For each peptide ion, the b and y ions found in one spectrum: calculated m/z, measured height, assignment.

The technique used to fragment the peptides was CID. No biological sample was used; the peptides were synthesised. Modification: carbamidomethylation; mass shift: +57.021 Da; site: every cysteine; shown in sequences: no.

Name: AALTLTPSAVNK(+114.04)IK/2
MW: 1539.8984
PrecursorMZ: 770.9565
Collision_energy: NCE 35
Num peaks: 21
357.213 50 b(4)
470.297 50 b(5)
485.788 40 y(8)++
502.335 10 y(3)
536.311 50 y(9)++
571.345 110 b(6)
592.854 10 y(10)++
616.378 50 y(4)
643.377 80 y(11)++
699.919 70 y(12)++
715.446 30 y(5)
735.438 10 y(13)++
786.483 20 y(6)
873.515 30 y(7)
925.535 10 b(10)
970.568 999 y(8)
1071.616 410 y(9)
1184.700 80 y(10)
1281.716 10 b(12)
1285.747 20 y(11)
1394.800 30 b(13)

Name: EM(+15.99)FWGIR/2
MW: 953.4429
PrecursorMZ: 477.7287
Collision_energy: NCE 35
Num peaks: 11
175.119 280 y(1)
277.085 30 b(2)
288.203 90 y(2)
339.690 50 y(5)++
345.224 999 y(3)
413.207 10 y(6)++
424.154 20 b(3)
531.304 280 y(4)
610.233 10 b(4)
678.372 290 y(5)
780.339 20 b(6)

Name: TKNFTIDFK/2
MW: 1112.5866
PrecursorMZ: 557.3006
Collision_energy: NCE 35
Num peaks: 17
230.150 190 b(2)
261.650 20 y(4)++
294.181 849 y(2)
344.193 80 b(3)
409.208 90 y(3)
442.729 10 y(7)++
484.248 10 b(8)++
491.261 70 b(4)
506.777 130 y(8)++
522.292 80 y(4)
592.309 30 b(5)
623.340 120 y(5)
705.393 50 b(6)
770.408 260 y(6)
820.420 999 b(7)
884.451 909 y(7)
967.488 50 b(8)

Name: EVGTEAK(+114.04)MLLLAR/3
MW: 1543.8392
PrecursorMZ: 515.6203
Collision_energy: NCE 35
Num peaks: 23
175.119 50 y(1)
229.118 50 b(2)
236.666 60 y(4)++
246.156 260 y(2)
293.208 90 y(5)++
359.240 999 y(3)
387.187 10 b(4)
415.206 20 b(7)++
472.324 989 y(4)
479.797 130 y(7)++
480.726 50 b(8)++
516.230 20 b(5)
537.268 40 b(9)++
579.837 80 y(9)++
585.408 709 y(5)
587.267 50 b(6)
593.810 90 b(10)++
630.361 20 y(10)++
650.352 50 b(11)++
658.871 200 y(11)++
685.871 10 b(12)++
716.449 220 y(6)
829.405 10 b(7)

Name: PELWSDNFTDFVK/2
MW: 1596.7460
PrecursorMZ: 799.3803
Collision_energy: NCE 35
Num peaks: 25
227.103 70 b(2)
246.181 20 y(2)
340.187 370 b(3)
393.250 140 y(3)
508.277 90 y(4)
526.266 180 b(4)
609.324 140 y(5)
613.298 80 b(5)
629.791 20 y(10)++
686.333 40 y(11)++
728.325 200 b(6)
750.854 20 y(12)++
756.393 170 y(6)
842.368 30 b(7)
870.436 330 y(7)
985.463 280 y(8)
989.436 30 b(8)
1072.495 999 y(9)
1090.484 20 b(9)
1205.511 130 b(10)
1258.574 579 y(10)
1352.579 30 b(11)
1371.658 390 y(11)
1451.648 50 b(12)
1500.701 30 y(12)

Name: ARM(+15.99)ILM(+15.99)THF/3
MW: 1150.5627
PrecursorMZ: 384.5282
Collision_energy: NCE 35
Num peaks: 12
166.086 23 y(1)
301.178 372 b(5)++
303.145 46 y(2)
332.660 116 y(5)++
375.181 70 b(3)
389.202 12 y(6)++
404.193 197 y(3)
488.265 627 b(4)
493.749 70 b(8)++
551.228 999 y(4)
601.349 35 b(5)
664.312 93 y(5)

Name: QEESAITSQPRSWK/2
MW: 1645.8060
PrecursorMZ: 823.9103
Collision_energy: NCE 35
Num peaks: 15
545.220 143 b(5)
587.322 143 y(10)++
630.838 214 y(11)++
673.378 856 y(5)
695.360 357 y(12)++
750.857 428 b(13)++
759.352 143 b(7)
801.437 357 y(6)
888.469 357 y(7)
974.443 143 b(9)
989.516 999 y(8)
1102.600 285 y(9)
1173.637 285 y(10)
1260.670 143 y(11)
1389.712 71 y(12)

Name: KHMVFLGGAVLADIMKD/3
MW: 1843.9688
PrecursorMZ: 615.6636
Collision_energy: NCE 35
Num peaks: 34
262.140 70 y(2)
378.715 20 b(6)++
393.180 40 y(3)
397.202 10 b(3)
403.210 40 y(7)++
407.226 10 b(7)++
452.744 20 y(8)++
471.255 190 b(9)++
488.263 50 y(9)++
496.270 20 b(4)
506.264 70 y(4)
516.773 20 y(10)++
520.789 250 b(10)++
545.284 20 y(11)++
577.331 200 b(11)++
601.826 60 y(12)++
621.291 60 y(5)
643.338 20 b(5)
670.363 80 b(13)++
675.360 20 y(13)++
692.328 240 y(6)
724.895 10 y(14)++
726.905 130 b(14)++
756.423 30 b(6)
792.425 999 b(15)++
805.412 250 y(7)
813.444 20 b(7)
856.473 320 b(16)++
858.944 30 y(16)++
870.465 10 b(8)
904.481 60 y(8)
941.503 50 b(9)
1040.571 30 b(10)
1089.561 10 y(11)

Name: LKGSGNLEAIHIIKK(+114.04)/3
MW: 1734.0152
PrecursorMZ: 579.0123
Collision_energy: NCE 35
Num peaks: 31
242.186 80 b(2)
261.156 90 y(1)
376.742 140 y(5)++
389.251 70 y(2)
433.285 20 y(6)++
435.738 10 b(9)++
468.803 60 y(7)++
492.280 10 b(10)++
502.335 130 y(3)
533.324 40 y(8)++
557.304 80 b(6)
560.809 210 b(11)++
589.866 20 y(9)++
615.419 120 y(4)
617.351 90 b(12)++
646.888 40 y(10)++
670.388 10 b(7)
673.893 30 b(13)++
675.399 100 y(11)++
718.915 80 y(12)++
737.941 150 b(14)++
747.425 999 y(13)++
752.478 120 y(5)
799.431 20 b(8)
811.473 40 y(14)++
865.562 20 y(6)
870.468 30 b(9)
936.599 20 y(7)
983.552 40 b(10)
1065.641 20 y(8)
1233.695 20 b(12)

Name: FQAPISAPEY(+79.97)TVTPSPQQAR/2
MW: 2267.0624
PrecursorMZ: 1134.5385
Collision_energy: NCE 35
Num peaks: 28
347.171 10 b(3)
374.215 10 y(3)
557.308 40 b(5)
599.326 100 y(5)
644.340 30 b(6)
686.358 30 y(6)
715.377 170 b(7)
777.353 50 y(13)++
783.411 999 y(7)
812.430 20 b(8)
856.388 10 y(15)++
884.458 460 y(8)
941.473 30 b(9)
961.456 519 y(17)++
983.527 100 y(9)
996.975 290 y(18)++
1084.575 190 y(10)
1184.502 60 b(10)
1285.550 60 b(11)
1327.604 40 y(11)
1384.618 190 b(12)
1456.647 10 y(12)
1485.666 360 b(13)
1553.700 909 y(13)
1624.737 150 y(14)
1669.751 30 b(15)
1711.769 160 y(15)
1921.906 20 y(17)

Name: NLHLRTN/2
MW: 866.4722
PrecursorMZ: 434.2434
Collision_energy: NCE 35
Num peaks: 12
228.134 50 b(2)
234.108 20 y(2)
317.693 20 b(5)++
320.680 999 y(5)++
365.193 120 b(3)
368.217 80 b(6)++
377.222 200 y(6)++
390.210 100 y(3)
478.277 40 b(4)
503.294 260 y(4)
634.378 30 b(5)
640.353 320 y(5)

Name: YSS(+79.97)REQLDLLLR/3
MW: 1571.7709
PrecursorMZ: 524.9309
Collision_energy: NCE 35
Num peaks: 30
175.119 90 y(1)
201.147 30 y(3)++
251.103 90 b(2)
257.689 30 y(4)++
288.203 250 y(2)
315.203 20 y(5)++
352.126 30 b(5)++
371.745 80 y(6)++
401.287 559 y(3)
416.155 270 b(6)++
418.101 40 b(3)
435.774 70 y(7)++
472.697 460 b(7)++
500.295 60 y(8)++
514.371 539 y(4)
530.211 30 b(8)++
574.202 30 b(4)
578.346 100 y(9)++
586.753 120 b(9)++
629.398 999 y(5)
643.295 120 b(10)++
661.845 280 y(10)++
699.837 20 b(11)++
703.245 60 b(5)
705.361 110 y(11)++
742.482 589 y(6)
831.303 130 b(6)
870.541 20 y(7)
944.387 20 b(7)
1059.414 20 b(8)

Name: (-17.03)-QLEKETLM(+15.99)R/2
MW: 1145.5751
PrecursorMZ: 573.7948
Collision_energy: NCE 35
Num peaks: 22
175.119 70 y(1)
225.123 40 b(2)
241.634 50 b(4)++
322.154 130 y(2)
333.168 10 y(5)++
354.166 30 b(3)
356.679 90 b(6)++
397.215 519 y(6)++
413.221 10 b(7)++
435.238 200 y(3)
461.737 130 y(7)++
482.261 110 b(4)
486.739 20 b(8)++
518.279 80 y(8)++
536.286 969 y(4)
611.304 500 b(5)
665.329 999 y(5)
712.351 130 b(6)
793.424 130 y(6)
825.435 80 b(7)
922.466 20 y(7)
972.471 50 b(8)

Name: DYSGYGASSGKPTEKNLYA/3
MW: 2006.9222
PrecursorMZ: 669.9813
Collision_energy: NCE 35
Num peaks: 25
253.118 20 y(2)
279.098 60 b(2)
366.202 20 y(3)
423.151 20 b(4)
468.245 100 y(8)++
532.293 20 y(9)++
537.230 10 b(11)++
560.803 30 y(10)++
586.214 60 b(5)
604.320 40 y(11)++
608.340 20 y(5)
643.236 30 b(6)
647.836 130 y(12)++
683.354 40 y(13)++
711.865 270 y(14)++
714.273 20 b(7)
793.396 90 y(15)++
801.305 10 b(8)
821.871 260 b(16)++
838.430 20 y(7)
865.423 999 y(17)++
878.413 120 b(17)++
935.483 50 y(8)
959.945 120 b(18)++
1073.453 20 b(11)